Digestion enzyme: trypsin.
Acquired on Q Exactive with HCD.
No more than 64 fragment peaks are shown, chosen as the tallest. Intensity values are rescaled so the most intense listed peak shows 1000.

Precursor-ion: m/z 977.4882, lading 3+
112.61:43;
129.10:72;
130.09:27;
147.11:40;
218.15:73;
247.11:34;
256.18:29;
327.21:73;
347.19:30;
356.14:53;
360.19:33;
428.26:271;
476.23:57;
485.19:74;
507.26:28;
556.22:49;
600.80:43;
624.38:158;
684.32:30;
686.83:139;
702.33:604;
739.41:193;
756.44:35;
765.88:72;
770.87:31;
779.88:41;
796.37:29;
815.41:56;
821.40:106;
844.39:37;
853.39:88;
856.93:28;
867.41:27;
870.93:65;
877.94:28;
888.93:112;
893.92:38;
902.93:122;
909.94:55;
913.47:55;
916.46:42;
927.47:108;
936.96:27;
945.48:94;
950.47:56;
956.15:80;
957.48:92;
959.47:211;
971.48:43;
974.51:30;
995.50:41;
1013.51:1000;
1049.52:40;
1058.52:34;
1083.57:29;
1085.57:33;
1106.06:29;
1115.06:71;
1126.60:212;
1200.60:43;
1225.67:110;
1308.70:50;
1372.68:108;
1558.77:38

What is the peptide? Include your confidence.
RVATPVDW[Dioxidation]KDGDSVM[Oxidation]VLPTIPEEEAK (fairly confident)

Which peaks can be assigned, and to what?
147.11 is y1, 218.15 is y2, 347.19 is y3, 476.23 is y4, 702.33 is y6, 815.41 is y7, 916.46 is y8, 1013.51 is y9, 507.26 is y9(2+), 1126.60 is y10, 1225.67 is y11, 256.18 is b2, 327.21 is b3, 428.26 is b4, 624.38 is b6, 739.41 is b7, 957.48 is b8, 1085.57 is b9, 1200.60 is b10, 600.80 is b10(2+), 686.83 is b12(2+), 779.88 is b14(2+), 853.39 is b15(2+), 902.93 is b16(2+), 959.47 is b17(2+), 1058.52 is b19(2+), 1115.06 is b20(2+), 129.10 is y1-H2O, 130.09 is y1-NH3, 684.32 is y6-H2O, 995.50 is y9-H2O, 1308.70 is y12-CH4SO, 856.93 is y16-H2O(2+), 770.87 is b14-H2O(2+), 844.39 is b15-H2O(2+), 893.92 is b16-H2O(2+), 950.47 is b17-H2O(2+), 1049.52 is b19-H2O(2+), 1106.06 is b20-H2O(2+), 956.15 is precursor-CH4SO(3+), 971.48 is precursor-H2O(3+), 247.11 is internal VM[Oxidation], 356.14 is internal PEE, 360.19 is internal M[Oxidation]VL, 485.19 is internal PEEE, 556.22 is internal PEEEA

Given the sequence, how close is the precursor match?
The expected m/z is 977.4866, making the error +1.7 ppm.

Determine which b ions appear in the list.
b2, b3, b4, b6, b7, b8, b9, b10, b12, b14, b15, b16, b17, b19 and b20.

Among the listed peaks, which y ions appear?
y1, y2, y3, y4, y6, y7, y8, y9, y10 and y11.

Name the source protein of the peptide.
Peroxiredoxin-6 (PRDX6, P30041), residues 174 to 199.